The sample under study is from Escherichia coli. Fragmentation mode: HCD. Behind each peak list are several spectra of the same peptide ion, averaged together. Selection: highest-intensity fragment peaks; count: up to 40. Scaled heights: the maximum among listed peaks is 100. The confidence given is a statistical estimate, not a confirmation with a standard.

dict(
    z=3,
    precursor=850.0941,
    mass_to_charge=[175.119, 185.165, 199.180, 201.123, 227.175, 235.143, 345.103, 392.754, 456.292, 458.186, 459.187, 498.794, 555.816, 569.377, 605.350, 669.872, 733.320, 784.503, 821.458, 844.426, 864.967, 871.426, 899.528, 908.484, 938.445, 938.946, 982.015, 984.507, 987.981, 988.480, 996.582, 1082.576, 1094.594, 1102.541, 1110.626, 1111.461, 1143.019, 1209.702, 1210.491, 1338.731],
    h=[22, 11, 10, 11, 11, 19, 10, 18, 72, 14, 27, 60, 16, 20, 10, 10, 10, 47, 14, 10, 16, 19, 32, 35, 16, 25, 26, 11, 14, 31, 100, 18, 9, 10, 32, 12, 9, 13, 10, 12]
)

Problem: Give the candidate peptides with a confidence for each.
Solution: IGDGDQFSSGFVEVNPN(deam)SKIPALR
Chance of being right: 99%
Also possible: nothing close

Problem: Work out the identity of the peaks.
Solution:
  996.582 y9
  456.292 y4
  498.794 y9++
  784.503 y7
  908.484 y17++
  899.528 y8
  1110.626 y10
  982.015 y18++
  175.119 y1
  569.377 y5
  392.754 y7++
  555.816 y10++
  864.967 y16++
  458.186 b5
  821.458 y15++
  1209.702 y11
  1111.461 b11
  1338.731 y12
  345.103 int GDGD
  605.350 y11++
  669.872 y12++
  733.320 b7